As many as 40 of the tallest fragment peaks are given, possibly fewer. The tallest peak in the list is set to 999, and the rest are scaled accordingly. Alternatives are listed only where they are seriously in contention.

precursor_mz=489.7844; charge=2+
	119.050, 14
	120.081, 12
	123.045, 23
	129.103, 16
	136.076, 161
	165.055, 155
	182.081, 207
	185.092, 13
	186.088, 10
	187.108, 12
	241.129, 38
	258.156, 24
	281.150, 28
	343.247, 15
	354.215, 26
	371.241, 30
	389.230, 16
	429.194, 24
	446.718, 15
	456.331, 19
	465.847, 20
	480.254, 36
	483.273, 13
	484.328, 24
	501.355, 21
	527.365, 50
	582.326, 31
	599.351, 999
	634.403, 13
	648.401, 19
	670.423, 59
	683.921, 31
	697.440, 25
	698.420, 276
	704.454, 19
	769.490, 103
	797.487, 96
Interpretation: TRIIDVVY
ID confidence: almost certain, 99%
Next best: -
Calculated mass: 977.5546 Da
From protein: Small ribosomal subunit protein eS8 (RPS8, P62241)
Stretches of unproven order: T1-R2
Matched peaks: 182.081 y1 +Y, 281.150 y2 +V, 258.156 b2 +TR, 371.241 b3 +I, 484.328 b4 +I, 599.351 b5 +D, 698.420 b6 +V, 797.487 b7 +V, 241.129 b2-NH3, 354.215 b3-NH3, 582.326 b5-NH3, 343.247 a3, 456.331 a4, 670.423 a6, 769.490 a7, 136.076 immonium Y

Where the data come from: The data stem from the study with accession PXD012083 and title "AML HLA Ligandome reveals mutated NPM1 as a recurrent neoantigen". Taxonomy: Homo sapiens. Recorded for this sample: material: peripheral blood mononuclear cells; clinical group: acute myeloid leukemia; extract: HLA-bound peptides (immunoprecipitation). Data were acquired on peptides that had not been treated with a protease. Peptides were fragmented with HCD.